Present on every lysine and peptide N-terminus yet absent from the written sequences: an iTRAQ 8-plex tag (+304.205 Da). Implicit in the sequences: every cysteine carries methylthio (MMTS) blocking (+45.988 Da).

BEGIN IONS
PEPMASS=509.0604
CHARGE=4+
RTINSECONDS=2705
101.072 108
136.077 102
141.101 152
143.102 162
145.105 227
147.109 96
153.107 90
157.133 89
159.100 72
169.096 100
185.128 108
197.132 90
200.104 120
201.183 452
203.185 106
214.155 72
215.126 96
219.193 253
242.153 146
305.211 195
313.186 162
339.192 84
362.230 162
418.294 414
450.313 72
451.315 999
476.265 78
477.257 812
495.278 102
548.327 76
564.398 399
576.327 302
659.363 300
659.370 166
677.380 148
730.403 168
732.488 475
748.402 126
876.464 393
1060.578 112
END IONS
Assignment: GDVTAQIALQPALK
ID confidence: 0.99
Modified residues: only the fixed ones | Monoisotopic mass: 2032.2142 Da | Error: -0.8 ppm | Backbone bonds with an ion: 10 of 13 | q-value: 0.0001 | From protein: Superoxide dismutase [Mn], mitochondrial (SOD2, P04179) | Residues: 76-89 | Organism: Homo sapiens
Assignments: imm(Q) = 101.072 | internal PA-CO = 141.101 | internal IA-CO = 157.133 | internal PA = 169.096 | internal IA = 185.128 | internal AQ = 200.104 | whole tag = 305.211 | internal AQI = 313.186 | b1 = 362.230 | y1 = 451.315 | b2 = 477.257 | a3 = 548.327 | y2 = 564.398 | b3 = 576.327 | b4-H2O = 659.370 | b4 = 677.380 | b5-H2O = 730.403 | y4 = 732.488 | b5 = 748.402 | b6 = 876.464 | b8 = 1060.578

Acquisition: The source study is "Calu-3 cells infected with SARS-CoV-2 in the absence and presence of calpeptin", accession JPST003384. The sample under study is from Homo sapiens. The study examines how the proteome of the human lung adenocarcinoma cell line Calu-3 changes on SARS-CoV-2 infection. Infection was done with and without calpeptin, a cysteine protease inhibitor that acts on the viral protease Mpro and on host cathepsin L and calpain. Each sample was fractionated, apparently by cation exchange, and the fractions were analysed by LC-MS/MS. Conditions of this sample: strain: Calu-3; material: cells. The peptides result from digestion with trypsin. Mass spectrometer: TripleTOF 5600.